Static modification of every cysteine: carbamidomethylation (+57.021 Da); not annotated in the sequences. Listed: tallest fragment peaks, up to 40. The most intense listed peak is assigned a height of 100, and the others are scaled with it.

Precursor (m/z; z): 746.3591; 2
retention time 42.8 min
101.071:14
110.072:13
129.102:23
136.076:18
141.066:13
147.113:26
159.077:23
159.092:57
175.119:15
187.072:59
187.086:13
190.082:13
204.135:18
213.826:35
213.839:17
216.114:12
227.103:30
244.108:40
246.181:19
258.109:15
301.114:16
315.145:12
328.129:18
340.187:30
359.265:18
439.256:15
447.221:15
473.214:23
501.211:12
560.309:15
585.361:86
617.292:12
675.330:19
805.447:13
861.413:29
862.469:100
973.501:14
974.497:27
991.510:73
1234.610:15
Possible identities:
1) GEAGWEGGYPEIVK 99%
Formula: C68H98N16O22; Theoretical neutral mass: 1490.7042 Da; Precursor error: -0.3 ppm; Cleavages seen: 9 of 13; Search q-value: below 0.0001; Protein match: RNA cytosine C(5)-methyltransferase NSUN2 (NSUN2, Q08J23); Location: 30-43; Species: Homo sapiens; Order not fixed by the main ion series: G1-E2, G4-W5, G8-Y9, P10-E11
Assigned peaks:
* 147.113 = y1
* 246.181 = y2
* 359.265 = y3
* 585.361 = y5
* 805.447 = y7
* 862.469 = y8
* 991.510 = y9
* 1234.610 = y11
* 187.072 = b2
* 258.109 = b3
* 501.211 = b5
* 129.102 = y1-H2O
* 973.501 = y9-H2O
* 159.077 = a2
* 473.214 = a5
* 216.114 = int GW-CO
* 227.103 = int PE
* 244.108 = int GW
* 315.145 = int AGW
* 340.187 = int PEI
* 439.256 = int PEIV
* 136.076 = Y immonium
* 159.092 = W immonium
Probably co-isolated: DGQAM(ox)LWDLNEGK [z=2] - y2 204.135, b3 301.114, y4 447.221, y6 675.330, y7 861.413, y8 974.497

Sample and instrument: Experimental condition: material: SDS-PAGE gel band of immunoprecipitate; treatment: immunoprecipitation with monoclonal antibody; extract: antibody pull-down, in-gel digest. Proteolytic enzyme: trypsin. Fragmentation method: HCD.